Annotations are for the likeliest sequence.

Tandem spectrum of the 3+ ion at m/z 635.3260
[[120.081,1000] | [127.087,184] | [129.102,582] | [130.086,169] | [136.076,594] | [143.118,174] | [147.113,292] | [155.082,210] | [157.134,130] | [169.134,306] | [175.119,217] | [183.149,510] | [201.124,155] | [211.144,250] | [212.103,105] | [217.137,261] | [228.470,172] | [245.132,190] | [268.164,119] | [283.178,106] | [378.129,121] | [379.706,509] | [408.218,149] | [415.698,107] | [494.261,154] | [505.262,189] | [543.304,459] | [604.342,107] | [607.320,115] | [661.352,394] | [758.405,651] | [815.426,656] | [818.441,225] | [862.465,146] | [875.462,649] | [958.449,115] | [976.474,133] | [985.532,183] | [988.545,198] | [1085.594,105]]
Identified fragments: 147.11 [y1]; 505.26 [y4]; 661.35 [y6]; 758.41 [y7]; 379.71 [y7 2+]; 815.43 [y8]; 408.22 [y8 2+]; 985.53 [y10]; 245.13 [b2]; 129.10 [y1-H2O]; 130.09 [y1-NH3]; 958.45 [b10-H2O]; 217.14 [a2]; 212.10 [int(GPG)]; 268.16 [int(LGP)]
Proposed peptide: LMATQMTAAGLGPGVEQTK (90%)
Matched intensity: 41%
Bonds covered: 7 of 18
Species: Homo sapiens
Precursor neutral mass: 1902.956 Da
Residues the ladder does not order: L1-M2, A3-A9, G10-L11, G14-V15, E16-T18
Probably mixed in: LAPLGPLNPSYK, charge 2, m/z 635.36; its peaks: 494.26 [y4]; 818.44 [y7]; 875.46 [y8]; 988.55 [y9]; 1085.59 [y10]

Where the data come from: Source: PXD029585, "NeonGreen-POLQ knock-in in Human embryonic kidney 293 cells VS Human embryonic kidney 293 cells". Sample from Homo sapiens. The sample: strain: HEK-293T; material: nuclear extract; extract: mNeonGreen-Trap immunoprecipitation. The digesting enzyme was trypsin. These are HCD spectra acquired on Orbitrap Exploris 480.